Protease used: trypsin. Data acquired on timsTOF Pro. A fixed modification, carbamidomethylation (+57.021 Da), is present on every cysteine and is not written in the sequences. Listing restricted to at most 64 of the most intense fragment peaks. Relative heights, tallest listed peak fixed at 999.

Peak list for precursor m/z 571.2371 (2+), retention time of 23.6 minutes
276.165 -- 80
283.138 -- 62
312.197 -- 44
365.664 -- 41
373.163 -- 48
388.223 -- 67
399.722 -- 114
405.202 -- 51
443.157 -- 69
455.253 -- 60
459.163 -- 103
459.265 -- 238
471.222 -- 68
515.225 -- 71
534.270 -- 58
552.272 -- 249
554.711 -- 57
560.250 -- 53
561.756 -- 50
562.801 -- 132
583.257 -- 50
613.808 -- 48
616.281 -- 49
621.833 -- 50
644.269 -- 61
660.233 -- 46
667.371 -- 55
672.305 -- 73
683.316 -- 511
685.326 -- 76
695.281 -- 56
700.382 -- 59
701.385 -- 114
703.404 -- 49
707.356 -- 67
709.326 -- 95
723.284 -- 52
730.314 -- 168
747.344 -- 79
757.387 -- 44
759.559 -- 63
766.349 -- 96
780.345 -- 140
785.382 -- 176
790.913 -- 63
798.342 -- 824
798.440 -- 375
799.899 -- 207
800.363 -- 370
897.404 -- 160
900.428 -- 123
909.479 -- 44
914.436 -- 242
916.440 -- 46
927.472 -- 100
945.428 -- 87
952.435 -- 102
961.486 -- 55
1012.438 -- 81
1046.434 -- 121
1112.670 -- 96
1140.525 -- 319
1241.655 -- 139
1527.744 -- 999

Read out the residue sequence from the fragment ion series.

The precursor sits at m/z 571.2371 with charge 2+, so the neutral mass is 1140.460 Da.

y series, C-terminal residue first, counted from water plus a proton (19.018):
y2 276.165: +257.147 = perhaps E + K, or R + T (order unknown)
y3 405.202: +129.037 = E
y4 552.272: +147.070 = F
y5 683.316: +131.044 = M
y6 798.342: +115.026 = D
y7 897.404: +99.062 = V
y8 1012.438: +115.034 = D
What remains between the final y ion and the whole peptide (MH+)? 129.03 = E

These steps get as far as EDVDMFE[257.147], leaving the gaps open.

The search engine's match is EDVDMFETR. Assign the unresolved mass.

- TR: calculated 257.149, observed 257.147
The whole peptide comes to 1140.476 Da, against 1140.460 measured.

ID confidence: 0.99
Fragment assignments: y2 = 276.17, y3 = 405.20, y4 = 552.27, y5 = 683.32, y6 = 798.34, y7 = 897.40, y8 = 1012.44, b4 = 459.16, y4-H2O = 534.27, y6-H2O = 780.35